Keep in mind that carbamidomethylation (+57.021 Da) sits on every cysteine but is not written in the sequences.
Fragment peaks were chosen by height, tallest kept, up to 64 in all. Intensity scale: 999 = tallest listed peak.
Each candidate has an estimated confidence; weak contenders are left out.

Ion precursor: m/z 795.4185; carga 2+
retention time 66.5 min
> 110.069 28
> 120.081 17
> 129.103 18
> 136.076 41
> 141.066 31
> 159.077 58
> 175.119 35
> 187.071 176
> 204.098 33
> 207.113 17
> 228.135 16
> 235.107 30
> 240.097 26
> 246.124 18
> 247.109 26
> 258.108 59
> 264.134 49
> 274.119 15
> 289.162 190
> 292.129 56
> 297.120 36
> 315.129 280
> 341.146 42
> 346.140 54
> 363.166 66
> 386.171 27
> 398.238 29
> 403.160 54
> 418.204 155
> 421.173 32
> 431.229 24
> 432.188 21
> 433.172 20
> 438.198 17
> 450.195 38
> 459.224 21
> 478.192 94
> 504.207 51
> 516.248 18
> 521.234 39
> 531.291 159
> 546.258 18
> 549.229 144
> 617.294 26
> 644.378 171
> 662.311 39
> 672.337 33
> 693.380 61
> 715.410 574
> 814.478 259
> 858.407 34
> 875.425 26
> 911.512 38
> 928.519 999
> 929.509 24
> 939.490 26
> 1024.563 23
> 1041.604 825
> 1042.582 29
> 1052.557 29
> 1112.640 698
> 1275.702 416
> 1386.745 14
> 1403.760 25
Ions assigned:
m/z 136.076: immonium Y
m/z 159.077: a2
m/z 175.119: y1
m/z 187.071: b2
m/z 207.113: int(YA-CO)
m/z 228.135: int(IN)
m/z 235.107: int(YA)
m/z 240.097: int(EQ-H2O)
m/z 258.108: int(EQ)
m/z 264.134: int(QY-CO)
m/z 289.162: y3
m/z 292.129: int(QY)
m/z 297.120: b3-H2O
m/z 315.129: b3
m/z 363.166: int(QYA)
m/z 398.238: int(AINV)
m/z 403.160: int(EQY-H2O)
m/z 418.204: y4
m/z 421.173: int(EQY)
m/z 450.195: a4
m/z 478.192: b4
m/z 521.234: a5
m/z 531.291: y5
m/z 549.229: b5
m/z 644.378: y6
m/z 662.311: b6
m/z 693.380: y13-H2O++
m/z 715.410: y7
m/z 814.478: y8
m/z 875.425: b8
m/z 928.519: y9
m/z 1041.604: y10
m/z 1112.640: y11
m/z 1275.702: y12
m/z 1386.745: y13-NH3
m/z 1403.760: y13
Proposed peptide: GEQYAINVALLEGGR (very high)
Modifications: none; Formula: C69H112N20O23; Calculated monoisotopic mass: 1588.8209 Da; Cleavages seen: 12 of 14; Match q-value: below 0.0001; From protein: 3'(2'),5'-bisphosphate nucleotidase (SMACR_04112, A0A8S8ZIN2); Position in protein: 165-179; Organism: Sordaria macrospora; Precursor neutral mass: 1588.822 Da

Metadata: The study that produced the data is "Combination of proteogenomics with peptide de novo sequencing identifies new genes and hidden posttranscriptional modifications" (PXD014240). The sample comes from Sordaria macrospora. Mycelium ground in liquid nitrogen, buffer extraction, ethanol precipitation, trypsin or GluC digestion; fractionated peptides on Ultimate 3000 nanoLC with Q Exactive HF, or unfractionated on Orbitrap Fusion Lumos for label-free quantification and PRM; PEAKS searches. Sample details: strain: R19027 (wild type); genotype: wild type; genome: PRJNA391581; material: mycelium; time: 7 days; medium: BMM liquid medium; method: trypsin digestion, pH 8. Enzyme: trypsin.